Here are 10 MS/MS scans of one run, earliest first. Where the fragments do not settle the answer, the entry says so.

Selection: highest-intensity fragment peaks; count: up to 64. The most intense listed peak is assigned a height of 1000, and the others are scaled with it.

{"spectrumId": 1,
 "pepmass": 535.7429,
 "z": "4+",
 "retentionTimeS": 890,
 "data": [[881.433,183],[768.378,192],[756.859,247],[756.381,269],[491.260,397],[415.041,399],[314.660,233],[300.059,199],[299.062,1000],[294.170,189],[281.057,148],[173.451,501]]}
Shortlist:
1. HRHPLDHEC(cam)SGEGHQTSR (confidence 60%)
2. other (confidence 40%)
Peak assignments: 491.260 y4 | 756.381 b6 | 314.660 y5++ | 294.170 b2

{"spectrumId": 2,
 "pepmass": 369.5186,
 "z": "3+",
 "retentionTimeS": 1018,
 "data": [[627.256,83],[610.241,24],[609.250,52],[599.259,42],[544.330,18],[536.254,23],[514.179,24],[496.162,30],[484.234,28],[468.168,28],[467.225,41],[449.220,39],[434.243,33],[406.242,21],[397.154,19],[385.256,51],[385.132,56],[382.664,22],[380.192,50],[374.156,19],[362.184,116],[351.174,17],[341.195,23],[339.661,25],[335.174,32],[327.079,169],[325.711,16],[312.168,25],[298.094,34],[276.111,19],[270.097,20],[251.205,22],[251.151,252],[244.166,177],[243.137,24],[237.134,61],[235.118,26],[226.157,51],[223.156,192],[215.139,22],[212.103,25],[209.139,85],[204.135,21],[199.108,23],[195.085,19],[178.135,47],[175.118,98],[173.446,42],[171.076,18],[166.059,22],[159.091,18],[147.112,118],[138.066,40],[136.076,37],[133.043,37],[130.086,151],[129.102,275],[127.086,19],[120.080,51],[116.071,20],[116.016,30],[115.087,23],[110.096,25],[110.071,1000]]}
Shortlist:
1. HLESC(cam)HVPK (confidence 99%)
Mods: carbamidomethylation on C5; Bonds covered: 7 of 8; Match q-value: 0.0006; Organism: Mus musculus; Order not fixed by the main ion series: H1-L2
Peak assignments: 110.071 imm. H | 129.102 y1-H2O | 251.151 b2 | 223.156 a2 | 244.166 y2 | 130.086 y1-NH3 | 147.112 y1 | 362.184 b3-H2O | 209.139 int. HV-CO | 627.256 b5 | 237.134 int. HV | 385.132 int. SC(cam)H | 609.250 b5-H2O | 226.157 y2-H2O | 380.192 b3 | 599.259 a5 | 467.225 b4 | 449.220 b4-H2O | 133.043 imm. C(cam) | 298.094 int. C(cam)H | 243.137 int. LE | 215.139 int. LE-CO | 382.664 b6++

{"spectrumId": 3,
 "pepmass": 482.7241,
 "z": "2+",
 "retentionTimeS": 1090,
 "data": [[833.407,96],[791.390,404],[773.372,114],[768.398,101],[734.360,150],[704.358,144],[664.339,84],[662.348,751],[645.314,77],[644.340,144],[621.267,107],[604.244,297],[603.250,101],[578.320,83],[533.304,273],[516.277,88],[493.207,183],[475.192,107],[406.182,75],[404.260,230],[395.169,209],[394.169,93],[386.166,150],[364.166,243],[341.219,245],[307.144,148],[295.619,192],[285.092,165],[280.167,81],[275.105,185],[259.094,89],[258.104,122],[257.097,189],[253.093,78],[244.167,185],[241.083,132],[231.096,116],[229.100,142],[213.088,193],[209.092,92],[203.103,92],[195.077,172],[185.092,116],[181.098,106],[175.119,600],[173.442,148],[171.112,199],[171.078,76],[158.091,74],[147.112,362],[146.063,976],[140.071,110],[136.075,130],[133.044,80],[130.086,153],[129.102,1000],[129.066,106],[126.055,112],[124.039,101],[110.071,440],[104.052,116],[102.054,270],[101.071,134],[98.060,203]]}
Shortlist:
1. ETLQEGC(cam)K (confidence 99%)
Mods: carbamidomethylation on C7; Bonds covered: 6 of 7; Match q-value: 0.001; Organism: Mus musculus; Order not fixed by the main ion series: E1-T2
Peak assignments: 129.102 y1-H2O | 147.112 y1 | 604.244 y5-NH3 | 102.054 a1 | 364.166 y3 | 213.088 b2-H2O | 493.207 y4 | 130.086 y1-NH3 | 734.360 y6 | 307.144 y2 | 101.071 imm. Q | 231.096 b2 | 475.192 y4-H2O | 621.267 y5 | 603.250 y5-H2O | 203.103 a2 | 133.044 imm. C(cam)

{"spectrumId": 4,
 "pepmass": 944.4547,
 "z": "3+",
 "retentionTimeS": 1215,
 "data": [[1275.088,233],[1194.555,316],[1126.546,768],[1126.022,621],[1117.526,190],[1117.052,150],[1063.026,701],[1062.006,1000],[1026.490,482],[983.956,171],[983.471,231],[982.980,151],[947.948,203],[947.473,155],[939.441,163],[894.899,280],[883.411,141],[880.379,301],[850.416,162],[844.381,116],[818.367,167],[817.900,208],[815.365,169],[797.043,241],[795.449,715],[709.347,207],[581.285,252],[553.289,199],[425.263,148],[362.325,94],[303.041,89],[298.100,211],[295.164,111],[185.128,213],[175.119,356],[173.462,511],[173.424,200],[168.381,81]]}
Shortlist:
1. LAVC(cam)HQASASATPTSRPYSTGSTSTHR (confidence 90%)
Mods: carbamidomethylation on C4; Bonds covered: 9 of 26; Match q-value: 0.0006; Organism: Mus musculus; Order not fixed by the main ion series: L1-A2, V3-C4, S10-T12, P13-H26
Peak assignments: 1062.006 y21++ | 1126.022 y22++ | 1026.490 y20++ | 175.119 y1 | 1194.555 y23++ | 581.285 b5 | 185.128 b2 | 817.900 y15++ | 709.347 b6 | 553.289 a5 | 1117.526 y22-NH3++ | 947.473 y18++ | 982.980 y19++ | 1117.052 y22-H2O++

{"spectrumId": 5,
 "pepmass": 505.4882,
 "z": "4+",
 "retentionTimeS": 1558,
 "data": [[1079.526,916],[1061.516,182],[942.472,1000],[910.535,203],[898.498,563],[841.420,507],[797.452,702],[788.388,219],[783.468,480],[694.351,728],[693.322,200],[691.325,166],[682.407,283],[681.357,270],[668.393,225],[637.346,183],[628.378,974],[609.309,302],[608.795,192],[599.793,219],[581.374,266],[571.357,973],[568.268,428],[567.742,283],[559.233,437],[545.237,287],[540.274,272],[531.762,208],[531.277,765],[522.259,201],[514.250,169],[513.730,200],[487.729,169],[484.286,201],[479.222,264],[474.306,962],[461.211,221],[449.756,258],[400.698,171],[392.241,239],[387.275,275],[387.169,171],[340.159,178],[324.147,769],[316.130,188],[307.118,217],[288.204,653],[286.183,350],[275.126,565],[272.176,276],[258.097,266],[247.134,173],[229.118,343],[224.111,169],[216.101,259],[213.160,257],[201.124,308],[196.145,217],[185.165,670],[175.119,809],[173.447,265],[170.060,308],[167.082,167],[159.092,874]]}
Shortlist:
1. WEALHAHEC(cam)PC(cam)GPSLVR (confidence 99%)
Mods: carbamidomethylation on C9 and carbamidomethylation on C11; Bonds covered: 9 of 16; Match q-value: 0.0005; Organism: Mus musculus; Order not fixed by the main ion series: W1-E2, L4-E8, P10-C11, L15-V16
Peak assignments: 628.378 y6 | 571.357 y5 | 474.306 y4 | 159.092 imm. W | 175.119 y1 | 286.183 y5++ | 567.742 b9++ | 387.275 y3 | 316.130 b2 | 387.169 b3 | 487.729 b8++ | 514.250 y9-H2O++

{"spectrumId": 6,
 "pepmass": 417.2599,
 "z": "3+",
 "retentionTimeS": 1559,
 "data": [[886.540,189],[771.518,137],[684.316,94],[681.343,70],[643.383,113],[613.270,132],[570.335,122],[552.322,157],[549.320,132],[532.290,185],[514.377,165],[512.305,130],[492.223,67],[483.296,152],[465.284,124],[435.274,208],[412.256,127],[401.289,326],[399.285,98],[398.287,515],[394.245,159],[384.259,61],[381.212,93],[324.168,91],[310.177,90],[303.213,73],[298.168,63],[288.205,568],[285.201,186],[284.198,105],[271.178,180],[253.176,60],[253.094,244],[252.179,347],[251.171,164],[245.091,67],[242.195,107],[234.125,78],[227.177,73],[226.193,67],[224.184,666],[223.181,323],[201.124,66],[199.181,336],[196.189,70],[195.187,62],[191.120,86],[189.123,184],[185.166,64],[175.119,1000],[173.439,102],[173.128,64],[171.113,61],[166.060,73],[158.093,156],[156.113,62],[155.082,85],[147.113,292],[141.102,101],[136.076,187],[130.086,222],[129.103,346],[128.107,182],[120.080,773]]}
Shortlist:
1. LLHDKELLLR (confidence 99%)
Mods: none; Bonds covered: 7 of 9; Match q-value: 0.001; Organism: Mus musculus; Order not fixed by the main ion series: K5-E6
Peak assignments: 175.119 y1 | 288.205 y2 | 199.181 a2 | 401.289 y3 | 886.540 y7 | 271.178 y2-NH3 | 514.377 y4 | 158.093 y1-NH3 | 771.518 y6 | 512.305 y8++ | 227.177 b2 | 384.259 y3-NH3

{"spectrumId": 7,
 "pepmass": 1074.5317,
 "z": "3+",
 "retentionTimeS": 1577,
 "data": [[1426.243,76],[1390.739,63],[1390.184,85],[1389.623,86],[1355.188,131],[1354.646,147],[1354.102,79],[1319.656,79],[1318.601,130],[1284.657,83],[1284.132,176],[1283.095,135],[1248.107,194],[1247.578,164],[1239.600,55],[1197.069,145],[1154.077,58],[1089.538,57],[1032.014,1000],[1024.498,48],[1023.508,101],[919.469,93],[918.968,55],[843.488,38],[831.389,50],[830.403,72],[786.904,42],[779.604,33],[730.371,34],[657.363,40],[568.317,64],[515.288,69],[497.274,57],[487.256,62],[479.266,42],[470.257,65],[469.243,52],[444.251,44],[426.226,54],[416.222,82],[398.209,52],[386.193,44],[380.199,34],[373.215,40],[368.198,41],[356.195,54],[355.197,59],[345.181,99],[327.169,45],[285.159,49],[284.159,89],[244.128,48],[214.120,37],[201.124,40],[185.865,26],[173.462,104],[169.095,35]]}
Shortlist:
1. VTTAAAAAATSQDPEQHLTELREPASGTNQR (confidence 90%)
Mods: none; Bonds covered: 11 of 30; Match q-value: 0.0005; Organism: Mus musculus; Order not fixed by the main ion series: V1-T2, T3-A4, S11-Q12, P14-E15, Q16-E23, P24-R31
Peak assignments: 1032.014 y18++ | 1247.578 y22++ | 1197.069 y21++ | 1283.095 y23++ | 1023.508 y18-NH3++ | 919.469 y16++ isotope | 284.159 b3-H2O | 830.403 y8 | 515.288 b6 | 568.317 b7-H2O | 355.197 b4-H2O | 1089.538 y19++ | 497.274 b6-H2O | 1239.600 b14-NH3 | 918.968 y16++ | 244.128 int. TAA | 444.251 b5 | 201.124 b2 | 373.215 b4 | 657.363 b8 | 214.120 int. AAA

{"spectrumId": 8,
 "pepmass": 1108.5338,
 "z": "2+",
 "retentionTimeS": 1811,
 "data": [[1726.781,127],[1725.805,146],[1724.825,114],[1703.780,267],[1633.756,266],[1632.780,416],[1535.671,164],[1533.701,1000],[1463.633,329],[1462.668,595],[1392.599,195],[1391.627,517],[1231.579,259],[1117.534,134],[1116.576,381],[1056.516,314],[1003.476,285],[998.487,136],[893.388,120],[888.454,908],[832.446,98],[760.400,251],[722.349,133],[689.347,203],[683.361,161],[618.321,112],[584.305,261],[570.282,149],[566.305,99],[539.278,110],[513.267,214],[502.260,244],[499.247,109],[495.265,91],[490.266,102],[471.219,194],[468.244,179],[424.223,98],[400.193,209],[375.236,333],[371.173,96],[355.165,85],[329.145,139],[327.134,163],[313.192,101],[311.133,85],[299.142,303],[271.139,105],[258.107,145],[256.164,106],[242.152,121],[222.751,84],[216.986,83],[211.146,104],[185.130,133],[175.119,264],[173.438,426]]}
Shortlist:
1. LAAEGAAVAAC(cam)DLDGAAAQDTVR (confidence 99%)
Mods: carbamidomethylation on C11; Bonds covered: 17 of 22; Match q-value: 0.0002; Organism: Mus musculus; Order not fixed by the main ion series: L1-A2, E4-A6, G15-A16, T21-V22
Peak assignments: 1533.701 y15 | 888.454 y9 | 1462.668 y14 | 1391.627 y13 | 1632.780 y16 | 1116.576 y11 | 375.236 y3 | 1003.476 y10 | 1703.780 y17 | 175.119 y1 | 584.305 b7 | 1231.579 y12 | 760.400 y7 | 513.267 b6 | 689.347 y6 | 683.361 b8 | 258.107 int. AEG | 329.145 int. AAEG | 185.130 b2 | 1726.781 b19 | 242.152 int. AAV | 618.321 y5 | 256.164 b3 | 271.139 int. AAQ | 490.266 y4 | 424.223 b5-H2O | 495.265 b6-H2O

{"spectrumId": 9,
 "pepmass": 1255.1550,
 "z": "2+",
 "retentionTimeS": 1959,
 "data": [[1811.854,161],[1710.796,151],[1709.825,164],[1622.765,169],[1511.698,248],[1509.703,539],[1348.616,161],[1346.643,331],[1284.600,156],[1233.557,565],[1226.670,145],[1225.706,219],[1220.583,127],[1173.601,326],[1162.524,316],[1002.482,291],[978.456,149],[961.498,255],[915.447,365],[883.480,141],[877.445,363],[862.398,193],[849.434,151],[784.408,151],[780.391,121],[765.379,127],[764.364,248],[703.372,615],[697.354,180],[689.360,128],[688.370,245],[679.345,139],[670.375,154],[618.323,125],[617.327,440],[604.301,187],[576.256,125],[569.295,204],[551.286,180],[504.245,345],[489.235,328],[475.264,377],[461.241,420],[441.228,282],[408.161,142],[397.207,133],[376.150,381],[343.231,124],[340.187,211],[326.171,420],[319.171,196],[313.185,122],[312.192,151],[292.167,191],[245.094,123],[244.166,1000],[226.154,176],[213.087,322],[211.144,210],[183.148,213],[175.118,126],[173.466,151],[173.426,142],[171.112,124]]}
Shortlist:
1. LPDYKPYPM(ox)YPATTSLVNVVPK (confidence 90%)
Mods: oxidation on M9; Bonds covered: 8 of 21; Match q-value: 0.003; Organism: Mus musculus; Order not fixed by the main ion series: L1-P2, P6-Y7, P8-Y10, P11-V19, P21-K22
Peak assignments: 244.166 y2 | 617.327 b5 | 326.171 b3 | 461.241 a4 | 376.150 int. PDY | 877.445 b7 | 504.245 int. PDYK | 489.235 b4 | 1173.601 b21-NH3++ | 764.364 int. PDYKPY | 1225.706 y12 | 183.148 a2 | 211.144 b2 | 862.398 b15-H2O++ | 697.354 b6-NH3 | 226.154 y2-H2O | 1284.600 b10 | 408.161 int. YPM(ox) | 343.231 y3 | 313.185 int. VNV

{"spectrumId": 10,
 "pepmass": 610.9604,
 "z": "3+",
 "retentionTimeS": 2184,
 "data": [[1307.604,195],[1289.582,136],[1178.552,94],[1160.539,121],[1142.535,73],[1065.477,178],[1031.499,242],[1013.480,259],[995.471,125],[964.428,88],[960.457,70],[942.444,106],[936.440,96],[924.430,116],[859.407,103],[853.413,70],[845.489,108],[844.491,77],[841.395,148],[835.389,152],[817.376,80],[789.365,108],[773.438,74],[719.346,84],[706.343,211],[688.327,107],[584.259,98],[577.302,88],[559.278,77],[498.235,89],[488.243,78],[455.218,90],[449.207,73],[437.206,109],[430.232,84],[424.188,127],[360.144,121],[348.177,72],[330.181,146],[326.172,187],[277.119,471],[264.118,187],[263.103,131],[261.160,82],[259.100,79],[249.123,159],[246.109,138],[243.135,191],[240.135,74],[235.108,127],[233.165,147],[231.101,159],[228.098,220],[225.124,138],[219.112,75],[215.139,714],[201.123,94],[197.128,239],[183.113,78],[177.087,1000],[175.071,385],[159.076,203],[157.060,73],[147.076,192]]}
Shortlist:
1. ELTEEKETAFEFLSSA (confidence 99%)
Mods: none; Bonds covered: 8 of 15; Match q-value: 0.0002; Organism: Mus musculus; Order not fixed by the main ion series: E1-L2, T3-E7, F12-L13, S15-A16
Peak assignments: 177.087 y2 | 215.139 a2 | 277.119 int. FE | 175.071 int. SS | 1013.480 b9-H2O | 1031.499 b9 | 159.076 y2-H2O | 1307.604 b11 | 147.076 int. SS-CO | 243.135 b2 | 326.172 b3-H2O | 264.118 y3 | 249.123 int. FE-CO | 841.395 b7-H2O | 233.165 int. FL-CO | 225.124 b2-H2O | 246.109 y3-H2O | 1289.582 b11-H2O | 424.188 int. FEF | 360.144 int. TEE | 1160.539 b10-H2O | 942.444 b8-H2O | 859.407 b7 | 584.259 b5-H2O | 1178.552 b10 | 201.123 int. LS | 455.218 b4-H2O | 430.232 int. KETA | 261.160 int. FL | 183.113 int. LS-H2O | 219.112 int. AF | 157.060 int. SS-H2O | 449.207 int. ETAF | 960.457 b8 | 853.413 y8-H2O

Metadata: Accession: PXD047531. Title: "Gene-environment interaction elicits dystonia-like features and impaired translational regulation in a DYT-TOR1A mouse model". The analysed material came from Mus musculus. The study tests whether a peripheral nerve crush injury triggers dystonia-like movement in mice carrying the DYT-TOR1A knock-in mutation, compared with wild-type mice. Cortex, striatum and cerebellum from injured and naive animals were profiled by proteomics as part of a multi-omic analysis. The sample: material: cerebral cortex; treatment: naive (no nerve injury); fraction: 5. The digestion used trypsin. For these measurements the instrument was Orbitrap Fusion and fragmentation was done by HCD.